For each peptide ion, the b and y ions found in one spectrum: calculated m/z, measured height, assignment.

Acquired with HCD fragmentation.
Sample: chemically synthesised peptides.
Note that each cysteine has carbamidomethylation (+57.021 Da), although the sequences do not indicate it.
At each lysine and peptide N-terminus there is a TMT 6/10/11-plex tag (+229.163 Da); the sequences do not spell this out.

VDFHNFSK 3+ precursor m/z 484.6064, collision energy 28
- ion 728.393: 8 (b4)
- ion 724.419: 26 (y4)
- ion 610.376: 33 (y3)
- ion 591.334: 35 (b3)
- ion 538.772: 3 (b7^2+)
- ion 504.777: 31 (y6^2+)
- ion 495.256: 17 (b6^2+)
- ion 463.308: 65 (y2)
- ion 444.266: 65 (b2)
- ion 431.243: 11 (y5^2+)
- ion 421.722: 100 (b5^2+)
- ion 376.276: 19 (y1)
- ion 364.700: 61 (b4^2+)
- ion 362.713: 2 (y4^2+)
- ion 329.239: 2 (b1)
- ion 305.692: 2 (y3^2+)

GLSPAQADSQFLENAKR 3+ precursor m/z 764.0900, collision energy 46
- ion 1507.807: 1 (y11)
- ion 1321.743: 3 (y9)
- ion 1106.652: 3 (y7)
- ion 1056.552: 2 (b9)
- ion 969.520: 5 (b8)
- ion 959.584: 4 (y6)
- ion 854.493: 3 (b7)
- ion 846.500: 4 (y5)
- ion 783.456: 12 (b6)
- ion 717.457: 8 (y4)
- ion 661.375: 3 (y9^2+)
- ion 655.398: 32 (b5)
- ion 603.414: 4 (y3)
- ion 584.361: 3 (b4)
- ion 532.377: 4 (y2)
- ion 487.308: 100 (b3)
- ion 423.753: 2 (y5^2+)
- ion 400.276: 56 (b2)
- ion 359.232: 7 (y4^2+)
- ion 302.211: 1 (y3^2+)
- ion 287.192: 77 (b1)
- ion 175.119: 40 (y1)

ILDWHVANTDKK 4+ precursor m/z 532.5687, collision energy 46
- ion 757.445: 10 (b4)
- ion 733.534: 1 (y2)
- ion 617.382: 7 (y7^2+)
- ion 571.365: 100 (b3)
- ion 567.848: 16 (y6^2+)
- ion 532.329: 6 (y5^2+)
- ion 475.308: 3 (y4^2+)
- ion 456.338: 14 (b2)
- ion 447.755: 2 (b5^2+)
- ion 424.784: 2 (y3^2+)
- ion 376.276: 11 (y1)
- ion 367.270: 15 (y2^2+)
- ion 343.254: 25 (b1)

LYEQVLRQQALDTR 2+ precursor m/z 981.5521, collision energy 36
- ion 1686.938: 3 (b12)
- ion 1131.672: 1 (b7)
- ion 975.571: 3 (b6)
- ion 862.487: 4 (b5)
- ion 843.972: 5 (b12^2+)
- ion 831.432: 2 (y7)
- ion 786.459: 1 (b11^2+)
- ion 763.419: 8 (b4)
- ion 729.917: 2 (b10^2+)
- ion 703.373: 1 (y6)
- ion 694.398: 1 (b9^2+)
- ion 664.376: 3 (y11^2+)
- ion 635.360: 4 (b3)
- ion 575.315: 1 (y5)
- ion 506.318: 4 (b2)
- ion 391.194: 2 (y3)
- ion 343.254: 8 (b1)
- ion 276.167: 100 (y2)
- ion 175.119: 11 (y1)

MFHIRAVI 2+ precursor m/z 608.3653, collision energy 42
- ion 985.560: 7 (b6)
- ion 855.520: 27 (y7)
- ion 758.422: 20 (b4)
- ion 708.452: 16 (y6)
- ion 645.338: 100 (b3)
- ion 571.393: 15 (y5)
- ion 542.818: 11 (b7^2+)
- ion 508.279: 84 (b2)
- ion 493.284: 16 (b6^2+)
- ion 458.309: 18 (y4)
- ion 457.765: 51 (b5^2+)
- ion 379.715: 18 (b4^2+)
- ion 361.211: 51 (b1)
- ion 231.170: 18 (y2)
- ion 132.102: 13 (y1)